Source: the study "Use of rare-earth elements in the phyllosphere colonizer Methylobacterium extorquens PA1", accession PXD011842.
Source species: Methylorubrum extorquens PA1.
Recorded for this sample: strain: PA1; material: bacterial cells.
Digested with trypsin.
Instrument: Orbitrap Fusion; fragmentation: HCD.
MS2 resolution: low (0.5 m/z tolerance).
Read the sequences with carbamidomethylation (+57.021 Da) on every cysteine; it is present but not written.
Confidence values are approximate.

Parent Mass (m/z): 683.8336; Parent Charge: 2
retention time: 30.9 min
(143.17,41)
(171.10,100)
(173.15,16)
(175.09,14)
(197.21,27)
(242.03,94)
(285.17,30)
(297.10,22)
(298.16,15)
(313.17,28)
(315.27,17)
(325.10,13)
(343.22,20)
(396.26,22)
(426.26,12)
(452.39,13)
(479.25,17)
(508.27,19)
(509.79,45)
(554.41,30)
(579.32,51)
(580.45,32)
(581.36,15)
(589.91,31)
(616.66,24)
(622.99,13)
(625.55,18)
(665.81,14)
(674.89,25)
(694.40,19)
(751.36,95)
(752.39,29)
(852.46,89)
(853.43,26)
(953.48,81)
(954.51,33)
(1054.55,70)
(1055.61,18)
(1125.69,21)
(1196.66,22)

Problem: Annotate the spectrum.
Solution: 175.09 is y1; 508.27 is y4; 579.32 is y5; 694.40 is y6; 751.36 is y7; 852.46 is y8; 953.48 is y9; 1054.55 is y10; 1125.69 is y11; 1196.66 is y12; 171.10 is b2; 242.03 is b3; 313.17 is b4; 625.55 is y13-18^2+; 396.26 is b5-18; 143.17 is a2; 285.17 is a4; 674.89 is parent-18^2+; 752.39 is y7 isotope; 853.43 is y8 isotope; 954.51 is y9 isotope; 1055.61 is y10 isotope

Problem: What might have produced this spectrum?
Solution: VAAATTTGDAGFER (confidence 99%)